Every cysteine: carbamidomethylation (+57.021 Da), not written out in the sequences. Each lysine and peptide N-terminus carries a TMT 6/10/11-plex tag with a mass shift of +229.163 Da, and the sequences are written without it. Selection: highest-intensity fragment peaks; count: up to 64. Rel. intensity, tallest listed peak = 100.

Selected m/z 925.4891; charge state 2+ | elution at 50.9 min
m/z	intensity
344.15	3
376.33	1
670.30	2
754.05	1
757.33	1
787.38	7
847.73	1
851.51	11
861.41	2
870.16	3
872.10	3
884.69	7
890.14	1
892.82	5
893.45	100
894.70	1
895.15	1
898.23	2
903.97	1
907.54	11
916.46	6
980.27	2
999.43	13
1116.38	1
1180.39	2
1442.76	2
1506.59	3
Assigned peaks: 999.43 b7 | 851.51 y6 | 916.46 precursor-H2O 2+ | 1506.59 y12 | 870.16 b6 | 344.15 b1 | 670.30 b4 | 980.27 y7 | 757.33 b5
Match: NPTQSLEPSM[+15.9949]GSK [99%]
Mods: oxidation on M10 | Mass error: -1.1 ppm | Bonds covered: 5 of 12 | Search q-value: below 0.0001 | From protein: Protein FAM171B (Fam171b, Q14CH0) | Residues: 479-491 | Taxon: Mus musculus | Order taken from the database: P2-Q4, P8-K13

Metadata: Sampled organism(s): Mus musculus. Digestion enzyme: trypsin. Peptides were fragmented with CID and the spectra were recorded on Orbitrap Eclipse. Fragment m/z values are accurate only to about 0.5.